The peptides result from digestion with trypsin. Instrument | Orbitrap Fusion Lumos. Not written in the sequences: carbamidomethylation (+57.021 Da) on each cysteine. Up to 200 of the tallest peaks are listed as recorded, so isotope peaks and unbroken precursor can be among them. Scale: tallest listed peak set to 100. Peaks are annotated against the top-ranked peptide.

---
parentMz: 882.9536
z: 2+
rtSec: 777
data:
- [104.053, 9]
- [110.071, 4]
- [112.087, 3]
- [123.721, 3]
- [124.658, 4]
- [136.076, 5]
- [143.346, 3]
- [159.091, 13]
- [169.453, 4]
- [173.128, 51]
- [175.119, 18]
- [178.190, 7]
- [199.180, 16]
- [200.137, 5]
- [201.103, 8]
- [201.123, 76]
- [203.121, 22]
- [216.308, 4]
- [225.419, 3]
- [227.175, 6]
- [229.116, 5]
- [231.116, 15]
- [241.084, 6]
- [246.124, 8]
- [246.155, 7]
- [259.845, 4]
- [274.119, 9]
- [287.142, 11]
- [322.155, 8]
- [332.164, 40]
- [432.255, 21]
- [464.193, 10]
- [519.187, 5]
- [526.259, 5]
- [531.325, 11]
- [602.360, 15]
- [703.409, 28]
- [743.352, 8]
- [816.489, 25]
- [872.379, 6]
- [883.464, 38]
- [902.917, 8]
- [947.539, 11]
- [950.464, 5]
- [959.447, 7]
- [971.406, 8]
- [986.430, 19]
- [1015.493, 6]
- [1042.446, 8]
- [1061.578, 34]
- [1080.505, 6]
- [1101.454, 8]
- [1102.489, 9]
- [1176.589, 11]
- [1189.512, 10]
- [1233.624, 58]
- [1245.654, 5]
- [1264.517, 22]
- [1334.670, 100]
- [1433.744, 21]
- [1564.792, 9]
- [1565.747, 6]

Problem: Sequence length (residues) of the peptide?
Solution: Number of residues: 17.

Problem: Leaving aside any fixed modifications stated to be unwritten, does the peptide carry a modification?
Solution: None.

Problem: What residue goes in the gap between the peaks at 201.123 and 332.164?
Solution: The peaks are 131.041 apart, matching methionine (M) with residue mass 131.040.

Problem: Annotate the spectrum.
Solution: 175.119: y1 | 246.155: y2 | 432.255: y4 | 531.325: y5 | 602.360: y6 | 703.409: y7 | 816.489: y8 | 947.539: y9 | 1061.578: y10 | 1233.624: y12 | 1334.670: y13 | 1433.744: y14 | 1564.792: y15 | 201.123: b2 | 332.164: b3 | 173.128: a2 | 203.121: internal-VM-CO | 231.116: internal-VM | 104.053: imm. M | 112.087: imm. R-NH3

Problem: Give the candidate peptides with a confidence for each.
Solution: TVMVTGDNMLTAVSVAR (high, 99%)

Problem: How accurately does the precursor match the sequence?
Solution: The theoretical m/z is 882.9528, which gives an error of +0.9 ppm.

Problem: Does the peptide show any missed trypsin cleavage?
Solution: Zero missed sites.

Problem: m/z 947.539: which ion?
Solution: mz=947.539; ion=y9; description=the last 9 residues (MLTAVSVAR), charge 1+

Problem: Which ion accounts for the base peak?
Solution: At m/z 1334.670: y13, corresponding to the last 13 residues (TGDNMLTAVSVAR), charge 1+.